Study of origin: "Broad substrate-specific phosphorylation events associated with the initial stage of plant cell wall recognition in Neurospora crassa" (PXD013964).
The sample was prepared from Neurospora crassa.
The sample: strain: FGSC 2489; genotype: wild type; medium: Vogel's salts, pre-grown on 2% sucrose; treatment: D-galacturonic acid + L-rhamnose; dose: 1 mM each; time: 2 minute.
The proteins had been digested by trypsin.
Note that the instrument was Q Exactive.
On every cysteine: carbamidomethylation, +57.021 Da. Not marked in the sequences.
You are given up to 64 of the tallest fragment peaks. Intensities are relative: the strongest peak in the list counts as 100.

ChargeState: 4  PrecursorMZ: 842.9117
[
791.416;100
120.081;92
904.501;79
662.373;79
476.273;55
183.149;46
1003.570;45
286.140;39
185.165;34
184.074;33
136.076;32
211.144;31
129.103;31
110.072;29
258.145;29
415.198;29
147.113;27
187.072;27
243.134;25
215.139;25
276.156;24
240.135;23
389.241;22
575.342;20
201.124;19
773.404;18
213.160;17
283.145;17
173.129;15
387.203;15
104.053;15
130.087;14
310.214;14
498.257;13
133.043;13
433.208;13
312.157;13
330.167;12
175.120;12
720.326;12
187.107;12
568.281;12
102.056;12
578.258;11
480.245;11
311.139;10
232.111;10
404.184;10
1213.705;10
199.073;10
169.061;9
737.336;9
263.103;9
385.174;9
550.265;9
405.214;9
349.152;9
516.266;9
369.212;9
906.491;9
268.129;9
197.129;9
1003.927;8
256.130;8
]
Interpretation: EGVFYGQCSEICGILHSSMPIVIESVSLEK (confidence 0.90)
Mods: only the fixed ones | Elemental formula: C147H234N36O48S3 | Monoisotopic mass: 3367.6138 Da | Mass error: +1.1 ppm | Share of listed intensity explained: 84% | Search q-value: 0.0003 | Protein match: Cytochrome c oxidase subunit 2 (cox-2, P00411) | Location: 213-242 | Organism: Neurospora crassa | Precursor neutral mass: 3367.618 Da
Assigned peaks:
147.113	y1+
276.156	y2+
389.241	y3+
476.273	y4+
575.342	y5+
662.373	y6+
791.416	y7+
904.501	y8+
1003.570	y9+
1213.705	y11+
187.072	b2+
286.140	b3+
433.208	b4+
129.103	y1-H2O+
130.087	y1-NH3+
773.404	y7-H2O+
387.203	y7-H2O++
169.061	b2-H2O+
268.129	b3-H2O+
415.198	b4-H2O+
578.258	b5-H2O+
102.056	a1+
258.145	a3+
405.214	a4+
173.129	int SL-CO
183.149	int PI-CO
185.165	int IV-CO
187.107	int SV
201.124	int SL
211.144	int PI
213.160	int IV
215.139	int EI-CO
243.134	int EI
283.145	int FY-CO
310.214	int PIV
311.139	int FY
312.157	int SEI-H2O
330.167	int SEI
349.152	int YGQ
104.053	imm(M)
110.072	imm(H)
120.081	imm(F)
133.043	imm(C(cam))
136.076	imm(Y)